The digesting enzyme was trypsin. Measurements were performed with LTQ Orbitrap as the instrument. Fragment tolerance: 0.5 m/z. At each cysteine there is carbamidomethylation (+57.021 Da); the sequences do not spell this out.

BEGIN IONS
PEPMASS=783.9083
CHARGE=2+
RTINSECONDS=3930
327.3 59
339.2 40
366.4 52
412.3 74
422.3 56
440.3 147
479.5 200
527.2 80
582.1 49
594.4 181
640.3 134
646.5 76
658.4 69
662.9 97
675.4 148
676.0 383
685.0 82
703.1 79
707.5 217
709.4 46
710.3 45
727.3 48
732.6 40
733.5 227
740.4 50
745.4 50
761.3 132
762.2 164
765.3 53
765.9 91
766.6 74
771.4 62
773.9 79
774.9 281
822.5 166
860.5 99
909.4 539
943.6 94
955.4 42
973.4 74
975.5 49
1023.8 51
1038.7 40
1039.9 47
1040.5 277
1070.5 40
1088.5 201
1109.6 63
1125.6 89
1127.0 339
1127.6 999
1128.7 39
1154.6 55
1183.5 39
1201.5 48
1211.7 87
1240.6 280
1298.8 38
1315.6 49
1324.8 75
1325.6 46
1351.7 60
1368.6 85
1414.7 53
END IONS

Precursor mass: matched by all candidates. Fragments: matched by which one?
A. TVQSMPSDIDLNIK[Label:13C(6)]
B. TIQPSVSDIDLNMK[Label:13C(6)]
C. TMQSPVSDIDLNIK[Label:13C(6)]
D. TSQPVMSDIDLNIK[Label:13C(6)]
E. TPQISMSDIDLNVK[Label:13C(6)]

Pick E, TPQISMSDIDLNVK[Label:13C(6)].

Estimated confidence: 99%
Annotation: y10 = 1127.6; y8 = 909.4; y12-H2O^2 = 676.0; parent-H2O^2 = 774.9; y11 = 1240.6; y9 = 1040.5; y13^2 = 733.5; y6 = 707.5; b10 = 1088.5; y4 = 479.5; y5 = 594.4; y7 = 822.5; b4 = 440.3; b6-H2O = 640.3; b8 = 860.5; y12 = 1368.6; y12^2 = 685.0; b5 = 527.2; a4 = 412.3; b9 = 973.4; b6 = 658.4; y10-H2O = 1109.6; y12-NH3 = 1351.7; b3 = 327.3; b4-H2O = 422.3; b13 = 1414.7; y3 = 366.4; b7 = 745.4; b12 = 1315.6; b11 = 1201.5; b7-H2O = 727.3; b9-H2O = 955.4; b10-H2O = 1070.5; b11-H2O = 1183.5; y10+i = 1128.7; b12-NH3 = 1298.8